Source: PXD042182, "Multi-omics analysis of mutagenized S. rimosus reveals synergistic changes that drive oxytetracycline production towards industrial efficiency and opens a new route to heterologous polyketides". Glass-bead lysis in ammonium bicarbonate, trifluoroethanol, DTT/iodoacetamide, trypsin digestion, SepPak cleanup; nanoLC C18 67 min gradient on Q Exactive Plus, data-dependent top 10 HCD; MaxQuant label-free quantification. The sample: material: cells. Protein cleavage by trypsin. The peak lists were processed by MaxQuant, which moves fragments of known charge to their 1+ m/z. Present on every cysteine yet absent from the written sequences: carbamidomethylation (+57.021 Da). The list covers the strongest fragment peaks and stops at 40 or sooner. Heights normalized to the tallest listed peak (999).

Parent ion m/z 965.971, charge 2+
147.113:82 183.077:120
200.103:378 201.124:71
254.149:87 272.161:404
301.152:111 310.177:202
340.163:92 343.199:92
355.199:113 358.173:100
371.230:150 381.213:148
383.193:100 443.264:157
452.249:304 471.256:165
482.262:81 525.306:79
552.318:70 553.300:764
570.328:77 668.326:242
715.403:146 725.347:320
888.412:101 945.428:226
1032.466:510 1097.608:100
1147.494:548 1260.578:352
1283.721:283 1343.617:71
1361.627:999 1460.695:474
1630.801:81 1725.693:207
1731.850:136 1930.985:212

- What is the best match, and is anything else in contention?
  1) AQTGLVTLDSGYGN(+0.98)TAAYK | 99%

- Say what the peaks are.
  1361.627 [y13]; 553.300 [y5]; 1147.494 [y11]; 1032.466 [y10]; 1460.695 [y14]; 272.161 [internal TGL]; 200.103 [b2]; 1260.578 [y12]; 725.347 [y7]; 452.249 [y4]; 668.326 [y6]; 945.428 [y9]; 310.177 [y2]; 471.256 [b5]; 443.264 [a5]; 371.230 [internal TGLV]; 381.213 [y3]; 1731.850 [y17]; 183.077 [b2-NH3]; 301.152 [b3]; 888.412 [y8]; 358.173 [b4]; 340.163 [b4-H2O]; 254.149 [internal TGL-H2O]; 147.113 [y1]; 1630.801 [y16]; 570.328 [b6]; 1343.617 [y13-H2O]; 201.124 [internal VT]; 552.318 [b6-H2O]

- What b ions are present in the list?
  b2, b3, b4, b5 and b6.